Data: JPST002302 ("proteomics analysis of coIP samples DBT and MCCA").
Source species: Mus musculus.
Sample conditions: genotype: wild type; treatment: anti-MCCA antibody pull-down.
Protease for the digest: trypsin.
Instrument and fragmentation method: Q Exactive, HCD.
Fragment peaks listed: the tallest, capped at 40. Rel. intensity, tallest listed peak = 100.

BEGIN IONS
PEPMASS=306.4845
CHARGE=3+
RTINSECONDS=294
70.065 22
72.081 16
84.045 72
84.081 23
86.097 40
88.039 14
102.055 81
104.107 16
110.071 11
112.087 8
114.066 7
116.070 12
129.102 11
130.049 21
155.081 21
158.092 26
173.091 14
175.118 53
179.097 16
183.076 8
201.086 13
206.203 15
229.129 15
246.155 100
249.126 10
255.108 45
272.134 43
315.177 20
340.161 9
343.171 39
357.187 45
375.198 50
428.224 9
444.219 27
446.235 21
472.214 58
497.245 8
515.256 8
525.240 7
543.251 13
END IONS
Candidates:
1. DRAEAEAR	firm
Theoretical neutral mass: 916.4363 Da
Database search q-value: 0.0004
Assigned peaks: 175.118 [y1] | 246.155 [y2] | 375.198 [y3] | 446.235 [y4] | 272.134 [b2] | 343.171 [b3] | 472.214 [b4] | 543.251 [b5] | 158.092 [y1-17] | 229.129 [y2-17] | 357.187 [y3-18] | 179.097 [y3-18(2+)] | 428.224 [y4-18] | 255.108 [b2-17] | 525.240 [b5-18] | 88.039 [a1] | 315.177 [a3] | 444.219 [a4] | 515.256 [a5] | 173.091 [internal AE-28] | 183.076 [internal AE-18] | 201.086 [internal AE] | 84.045 [immonium E-18] | 102.055 [immonium E] | 112.087 [immonium R-17]